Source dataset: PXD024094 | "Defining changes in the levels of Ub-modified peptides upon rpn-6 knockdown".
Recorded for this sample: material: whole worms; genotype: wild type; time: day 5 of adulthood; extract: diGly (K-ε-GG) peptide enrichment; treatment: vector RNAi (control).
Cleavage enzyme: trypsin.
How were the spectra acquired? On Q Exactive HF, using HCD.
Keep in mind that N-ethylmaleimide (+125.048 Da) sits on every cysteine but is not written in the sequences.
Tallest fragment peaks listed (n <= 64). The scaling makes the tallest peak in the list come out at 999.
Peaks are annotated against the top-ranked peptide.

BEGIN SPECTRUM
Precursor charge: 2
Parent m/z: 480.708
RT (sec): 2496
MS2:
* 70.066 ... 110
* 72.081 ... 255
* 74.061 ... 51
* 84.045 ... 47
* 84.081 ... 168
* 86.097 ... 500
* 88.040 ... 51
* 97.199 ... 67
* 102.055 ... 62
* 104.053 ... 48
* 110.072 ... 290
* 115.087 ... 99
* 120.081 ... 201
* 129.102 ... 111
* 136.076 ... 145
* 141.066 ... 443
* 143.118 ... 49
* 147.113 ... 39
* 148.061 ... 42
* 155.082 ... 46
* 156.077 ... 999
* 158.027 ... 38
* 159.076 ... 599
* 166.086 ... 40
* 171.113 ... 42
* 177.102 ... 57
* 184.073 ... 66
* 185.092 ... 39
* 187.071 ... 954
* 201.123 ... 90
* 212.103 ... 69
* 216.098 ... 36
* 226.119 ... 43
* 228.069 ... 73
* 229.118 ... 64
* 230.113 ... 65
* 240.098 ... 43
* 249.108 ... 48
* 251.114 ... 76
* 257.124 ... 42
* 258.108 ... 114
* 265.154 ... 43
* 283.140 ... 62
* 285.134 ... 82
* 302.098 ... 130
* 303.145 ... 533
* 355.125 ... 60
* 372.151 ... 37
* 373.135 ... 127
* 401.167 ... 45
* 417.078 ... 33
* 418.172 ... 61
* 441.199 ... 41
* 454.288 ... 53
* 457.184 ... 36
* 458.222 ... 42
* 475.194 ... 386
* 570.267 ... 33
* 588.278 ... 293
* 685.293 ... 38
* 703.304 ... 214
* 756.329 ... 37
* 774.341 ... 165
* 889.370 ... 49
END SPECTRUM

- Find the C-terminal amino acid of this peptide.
  It is histidine (H).

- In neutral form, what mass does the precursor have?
  959.401 Da = 2 × (m/z − 1.00728).

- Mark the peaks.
  y(1) 156.077
y(2) 303.145
y(3) 418.172
y(4) 475.194
y(5) 588.278
y(6) 703.304
y(7) 774.341
y(8) 889.370
b(2) 187.071
b(3) 258.108
b(4) 373.135
y(2)-H2O 285.134
y(4)-H2O 457.184
y(5)-H2O 570.267
y(6)-H2O 685.293
y(7)-H2O 756.329
b(3)-H2O 240.098
b(4)-H2O 355.125
a(2) 159.076
a(3) 230.113
LG-CO internal 143.118
LG internal 171.113
DL-CO internal 201.123
DL internal 229.118
DAD internal 302.098
DLGD internal 401.167
Imm-L/I 86.097
Imm-D 88.040
Imm-H 110.072
Imm-F 120.081

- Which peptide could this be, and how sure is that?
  {"ADADLGDFH": "99%"}

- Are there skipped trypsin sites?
  Zero.

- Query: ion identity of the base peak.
  Ion y(1) is the peak at m/z 156.077: the last residue (H), charge 1+.